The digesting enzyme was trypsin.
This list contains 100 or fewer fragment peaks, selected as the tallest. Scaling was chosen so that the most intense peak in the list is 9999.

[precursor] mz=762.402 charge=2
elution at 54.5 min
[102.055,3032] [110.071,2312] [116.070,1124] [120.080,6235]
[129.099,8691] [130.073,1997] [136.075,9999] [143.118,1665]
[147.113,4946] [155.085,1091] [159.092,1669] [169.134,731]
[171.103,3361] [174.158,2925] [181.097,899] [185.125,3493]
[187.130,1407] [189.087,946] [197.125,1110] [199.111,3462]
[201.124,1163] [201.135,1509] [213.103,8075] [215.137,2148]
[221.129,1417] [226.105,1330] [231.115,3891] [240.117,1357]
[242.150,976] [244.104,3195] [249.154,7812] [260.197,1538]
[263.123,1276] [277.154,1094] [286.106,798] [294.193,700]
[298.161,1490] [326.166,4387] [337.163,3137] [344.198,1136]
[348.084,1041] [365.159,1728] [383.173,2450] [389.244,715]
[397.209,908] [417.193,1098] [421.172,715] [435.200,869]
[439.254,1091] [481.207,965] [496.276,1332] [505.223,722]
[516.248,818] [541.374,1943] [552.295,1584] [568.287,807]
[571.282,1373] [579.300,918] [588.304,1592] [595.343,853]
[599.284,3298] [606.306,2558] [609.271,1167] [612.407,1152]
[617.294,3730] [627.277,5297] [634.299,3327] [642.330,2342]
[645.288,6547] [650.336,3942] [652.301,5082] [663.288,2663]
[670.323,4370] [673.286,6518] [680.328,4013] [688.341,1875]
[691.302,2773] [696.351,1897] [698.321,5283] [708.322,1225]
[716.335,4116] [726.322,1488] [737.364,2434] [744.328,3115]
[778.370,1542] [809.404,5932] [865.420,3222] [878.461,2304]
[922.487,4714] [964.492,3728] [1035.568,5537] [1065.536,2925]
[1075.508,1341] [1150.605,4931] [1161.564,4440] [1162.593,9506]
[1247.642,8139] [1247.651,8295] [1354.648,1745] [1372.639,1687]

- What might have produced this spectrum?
  LYPDLLEQYEIK
Estimated probability: 99%

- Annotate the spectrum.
  147.113 is y1, 260.197 is y2, 389.244 is y3, 809.404 is y6, 922.487 is y7, 1035.568 is y8, 1150.605 is y9, 1247.651 is y10, 277.154 is b2, 102.055 is immonium E, 136.075 is immonium Y

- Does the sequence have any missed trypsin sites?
  No, none.